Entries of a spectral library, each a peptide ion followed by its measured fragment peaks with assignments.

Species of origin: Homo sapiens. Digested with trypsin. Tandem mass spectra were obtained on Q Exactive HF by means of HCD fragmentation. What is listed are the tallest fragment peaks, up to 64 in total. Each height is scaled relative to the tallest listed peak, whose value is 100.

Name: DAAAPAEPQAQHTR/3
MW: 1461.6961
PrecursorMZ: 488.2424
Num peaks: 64
101.072 13 imm. Q
102.056 10 imm. E
110.072 15 imm. H
115.087 10 int. AA-CO
120.082 8
129.103 30
130.087 12
136.076 22
141.067 11
141.103 33 int. AP-CO
143.082 8 int. AA
147.113 34
158.093 14 y1-NH3
159.077 53 a2
169.098 50 int. AP
173.130 9
175.120 30 y1
183.113 10
186.088 10
186.124 18
187.072 90 b2
200.140 54
204.135 61
207.115 8 y3^2+
213.088 14
228.136 10
231.098 24
240.136 8 int. AAP
245.130 8
258.110 69 b3
260.198 8
270.147 8
276.168 9 y2
285.136 10
286.140 11
294.147 15
298.140 40 int. PAE
303.204 74
312.179 15
329.148 9 b4
378.860 15
409.177 11
413.226 11 y3
414.690 9
419.221 49 y7^2+
440.745 11
471.262 9
474.737 18 y8-H2O^2+
541.284 9 y4
558.296 8
567.786 30 y10^2+
612.324 14 y5
622.291 15
662.335 13
669.325 12
686.347 11
733.321 14
750.349 17
775.377 7
809.420 7
837.436 100 y7
873.420 11
966.483 12 y8
1037.516 11 y9
Confidence: very strong